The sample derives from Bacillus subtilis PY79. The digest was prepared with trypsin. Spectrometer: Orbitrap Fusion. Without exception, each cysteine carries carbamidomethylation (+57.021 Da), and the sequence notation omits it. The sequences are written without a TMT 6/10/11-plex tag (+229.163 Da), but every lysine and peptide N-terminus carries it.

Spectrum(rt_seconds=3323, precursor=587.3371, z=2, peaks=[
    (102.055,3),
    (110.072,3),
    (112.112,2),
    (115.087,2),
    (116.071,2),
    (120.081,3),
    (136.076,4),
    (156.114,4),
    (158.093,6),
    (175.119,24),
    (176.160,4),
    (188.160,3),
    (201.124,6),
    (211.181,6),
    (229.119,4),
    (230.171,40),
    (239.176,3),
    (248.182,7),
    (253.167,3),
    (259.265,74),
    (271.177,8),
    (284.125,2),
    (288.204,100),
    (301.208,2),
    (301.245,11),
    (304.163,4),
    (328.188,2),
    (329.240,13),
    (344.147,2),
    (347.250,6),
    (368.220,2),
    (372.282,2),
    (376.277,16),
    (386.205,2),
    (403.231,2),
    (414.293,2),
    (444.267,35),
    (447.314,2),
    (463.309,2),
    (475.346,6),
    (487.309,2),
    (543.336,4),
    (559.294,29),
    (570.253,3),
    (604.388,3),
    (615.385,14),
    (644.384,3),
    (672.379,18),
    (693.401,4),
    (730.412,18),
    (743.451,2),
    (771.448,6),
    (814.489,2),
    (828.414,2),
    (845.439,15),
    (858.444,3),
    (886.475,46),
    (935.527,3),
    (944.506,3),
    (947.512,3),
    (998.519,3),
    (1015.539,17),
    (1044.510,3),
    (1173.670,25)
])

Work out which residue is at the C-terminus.
R, arginine.

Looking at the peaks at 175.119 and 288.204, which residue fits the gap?
The gap is 113.085, which matches leucine or isoleucine (L/I), residue mass 113.084.

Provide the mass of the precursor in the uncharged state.
Neutral mass: 1172.660 Da; formula: (m/z − 1.00728) × 2.

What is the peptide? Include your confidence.
VN(+0.98)DIVDLR - 99%

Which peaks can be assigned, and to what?
y1-NH3 158.093
y1 175.119
internal DI-CO 201.124
internal DI 229.119
cleaved tag 230.171
y2-NH3 271.177
y2 288.204
a1 301.245
internal DIV 328.188
b1 329.240
internal N(+0.98)DI 344.147
y3-NH3 386.205
y3 403.231
b2 444.267
b3 559.294
y5 615.385
a4 644.384
b4 672.379
y6 730.412
a5 743.451
b5 771.448
y7-NH3 828.414
y7 845.439
b6 886.475
prec 1173.670